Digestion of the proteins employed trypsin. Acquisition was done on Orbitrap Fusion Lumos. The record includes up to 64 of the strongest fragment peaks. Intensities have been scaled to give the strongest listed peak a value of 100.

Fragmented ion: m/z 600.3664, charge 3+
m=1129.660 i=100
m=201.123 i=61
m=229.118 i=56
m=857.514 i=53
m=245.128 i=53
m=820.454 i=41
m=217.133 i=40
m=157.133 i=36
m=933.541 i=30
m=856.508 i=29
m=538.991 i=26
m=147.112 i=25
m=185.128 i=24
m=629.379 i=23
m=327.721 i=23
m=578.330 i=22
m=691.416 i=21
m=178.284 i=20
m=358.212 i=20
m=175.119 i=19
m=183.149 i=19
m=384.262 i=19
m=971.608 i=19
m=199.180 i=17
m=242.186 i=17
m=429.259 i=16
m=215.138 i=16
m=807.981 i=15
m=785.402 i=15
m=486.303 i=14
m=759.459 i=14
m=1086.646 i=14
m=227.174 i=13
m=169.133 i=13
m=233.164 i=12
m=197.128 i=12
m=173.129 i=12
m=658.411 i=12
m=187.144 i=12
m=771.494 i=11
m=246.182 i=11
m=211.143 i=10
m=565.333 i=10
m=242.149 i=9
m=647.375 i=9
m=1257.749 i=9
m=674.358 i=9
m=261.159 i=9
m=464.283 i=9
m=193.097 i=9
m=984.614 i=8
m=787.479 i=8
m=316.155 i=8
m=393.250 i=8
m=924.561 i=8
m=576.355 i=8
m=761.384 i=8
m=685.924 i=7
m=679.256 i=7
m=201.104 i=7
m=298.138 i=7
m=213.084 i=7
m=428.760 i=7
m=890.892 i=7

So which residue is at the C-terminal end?
It is lysine (K).

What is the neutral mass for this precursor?
1798.077 Da. Working: subtract the proton mass 1.00728 from the m/z, then multiply by 3.

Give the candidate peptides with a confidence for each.
IAPFLKPVLELNAFVK
Posterior probability: 99%
Not ruled out: none

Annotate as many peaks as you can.
1129.660,y10
820.454,y7
157.133,a2
933.541,y8
538.991,y14 3+
147.112,y1
185.128,b2
629.379,y11 2+
578.330,y5
691.416,y6
358.212,internal PFL
807.981,y14 2+
486.303,internal PFLK
759.459,y13 2+
197.128,y3 2+
246.182,y2
565.333,y10 2+
1257.749,y11
464.283,y4
393.250,y3
685.924,y12 2+